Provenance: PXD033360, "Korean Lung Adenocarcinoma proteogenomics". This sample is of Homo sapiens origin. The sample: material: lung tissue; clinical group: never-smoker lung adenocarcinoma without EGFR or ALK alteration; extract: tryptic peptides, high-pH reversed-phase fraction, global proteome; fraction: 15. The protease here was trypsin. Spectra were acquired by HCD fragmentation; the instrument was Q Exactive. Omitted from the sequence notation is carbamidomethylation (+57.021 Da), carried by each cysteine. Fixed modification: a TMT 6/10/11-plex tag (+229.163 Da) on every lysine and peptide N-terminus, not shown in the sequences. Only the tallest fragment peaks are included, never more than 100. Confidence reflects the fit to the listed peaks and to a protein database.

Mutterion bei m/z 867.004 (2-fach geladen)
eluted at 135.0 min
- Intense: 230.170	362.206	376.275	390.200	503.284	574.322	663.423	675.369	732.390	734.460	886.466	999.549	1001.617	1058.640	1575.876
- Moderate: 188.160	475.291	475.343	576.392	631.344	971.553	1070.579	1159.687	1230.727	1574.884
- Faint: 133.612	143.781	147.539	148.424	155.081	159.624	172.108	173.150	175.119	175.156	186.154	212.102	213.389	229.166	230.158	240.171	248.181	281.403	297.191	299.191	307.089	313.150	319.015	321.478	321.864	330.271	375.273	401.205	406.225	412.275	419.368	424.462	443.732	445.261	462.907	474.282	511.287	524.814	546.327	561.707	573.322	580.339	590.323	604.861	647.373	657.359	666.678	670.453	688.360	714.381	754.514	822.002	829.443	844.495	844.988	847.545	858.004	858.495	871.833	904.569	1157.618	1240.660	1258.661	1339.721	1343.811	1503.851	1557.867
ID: CLATGPGIASTVK
Confidence in the match: 0.99
Matched intensity: 84% | Bonds covered: 12 of 12 | Protein: Filamin-B (FLNB, O75369) | Location: 1617-1629 | Taxon: Homo sapiens | Residues whose order the peaks leave open: none
Explained peaks:
  390.200 b(1)
  230.170 whole tag
  376.275 y(1)
  574.322 b(3)
  503.284 b(2)
  675.369 b(4)
  734.460 y(5)
  1058.640 y(9)
  663.423 y(4)
  362.206 a(1)
  1001.617 y(8)
  886.466 b(7)
  732.390 b(5)
  999.549 b(8)
  475.343 y(2)
  1159.687 y(10)
  475.291 a(2)
  576.392 y(3)
  1070.579 b(9)
  971.553 a(8)
  1230.727 y(11)
  714.381 b(5)-H2O
  1258.661 b(11)
  546.327 a(3)
  1343.811 y(12)
  847.545 y(6)
  647.373 a(4)
  657.359 b(4)-H2O
  858.495 prec-NH3²⁺
  1157.618 b(10)
  1339.721 b(12)-H2O
  858.004 prec-H2O²⁺
  904.569 y(7)
  1240.660 b(11)-H2O
  829.443 b(6)
  155.081 GP internal
  212.102 GPG internal
  313.150 TGPG internal